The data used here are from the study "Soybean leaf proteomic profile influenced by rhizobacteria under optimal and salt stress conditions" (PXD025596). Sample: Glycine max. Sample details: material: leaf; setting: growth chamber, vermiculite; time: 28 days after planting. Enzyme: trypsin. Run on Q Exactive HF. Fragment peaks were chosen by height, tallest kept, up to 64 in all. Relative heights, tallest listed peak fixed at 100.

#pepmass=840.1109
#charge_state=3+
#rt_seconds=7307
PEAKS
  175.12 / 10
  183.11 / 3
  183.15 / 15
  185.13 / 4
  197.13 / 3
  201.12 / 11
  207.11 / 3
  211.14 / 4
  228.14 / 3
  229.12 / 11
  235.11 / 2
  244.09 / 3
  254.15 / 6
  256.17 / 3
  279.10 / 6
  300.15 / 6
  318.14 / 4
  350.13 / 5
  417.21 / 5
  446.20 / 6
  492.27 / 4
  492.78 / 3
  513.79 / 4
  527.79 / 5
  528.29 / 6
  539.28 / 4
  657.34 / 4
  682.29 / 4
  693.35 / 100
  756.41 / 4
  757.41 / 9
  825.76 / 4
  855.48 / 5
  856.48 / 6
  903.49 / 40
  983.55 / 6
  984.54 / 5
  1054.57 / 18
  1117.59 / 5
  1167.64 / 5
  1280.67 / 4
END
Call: KWVGGEVVQALAYDVPIPGYQTK 90%
Theoretical neutral mass: 2517.3268 Da | Explained intensity: 85% | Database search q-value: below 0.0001 | Residues the ladder does not order: K1-G5, D14-V15, P16-I17, P18-G19, Y20-K23
Marked peaks: 183.15 (PI-CO internal), 185.13 (AL internal), 197.13 (VP internal), 201.12 (EV-CO internal), 207.11 (AY-CO internal), 211.14 (PI internal), 228.14 (VQ internal), 229.12 (EV internal), 235.11 (AY internal), 244.09 (GGE internal), 256.17 (ALA internal), 279.10 (YD internal), 318.14 (PGY internal), 350.13 (AYD internal), 446.20 (PGYQ internal), 492.27 (b9(2+)), 492.78 (y9-H2O(2+)), 527.79 (b10(2+)), 528.29 (b5), 539.28 (y4), 657.34 (b6), 693.35 (y6), 756.41 (b7), 855.48 (b8), 903.49 (y8), 983.55 (b9), 984.54 (y9-H2O), 1054.57 (b10), 1117.59 (y10), 1167.64 (b11), 1280.67 (y11)